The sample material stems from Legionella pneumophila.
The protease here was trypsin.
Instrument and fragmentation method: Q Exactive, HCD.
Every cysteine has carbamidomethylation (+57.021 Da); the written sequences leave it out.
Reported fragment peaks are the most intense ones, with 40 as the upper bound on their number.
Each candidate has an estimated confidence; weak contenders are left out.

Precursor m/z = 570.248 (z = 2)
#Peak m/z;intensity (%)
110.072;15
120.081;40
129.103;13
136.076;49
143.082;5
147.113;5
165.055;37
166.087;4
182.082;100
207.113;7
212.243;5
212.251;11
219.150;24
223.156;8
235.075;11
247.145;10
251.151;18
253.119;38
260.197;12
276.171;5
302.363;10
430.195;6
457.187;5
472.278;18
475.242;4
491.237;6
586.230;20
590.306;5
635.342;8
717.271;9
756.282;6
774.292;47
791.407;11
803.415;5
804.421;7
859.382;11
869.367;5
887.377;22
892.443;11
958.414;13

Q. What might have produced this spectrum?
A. SMTHEMGIAY (confidence 99%)

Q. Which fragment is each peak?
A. 182.08 [y1], 136.08 [Imm-Y], 774.29 [b7], 253.12 [y2], 887.38 [b8], 586.23 [b5], 110.07 [Imm-H], 958.41 [b9], 859.38 [a8], 717.27 [b6], 756.28 [b7-H2O], 869.37 [b8-H2O], 457.19 [b4]

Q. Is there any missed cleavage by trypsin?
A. Zero missed sites.

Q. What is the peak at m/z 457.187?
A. m/z 457.187 represents b4, namely the first 4 residues (SMTH), charge 1+.

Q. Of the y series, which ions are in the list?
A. y1 and y2.

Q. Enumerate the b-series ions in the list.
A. b4, b5, b6, b7, b8 and b9.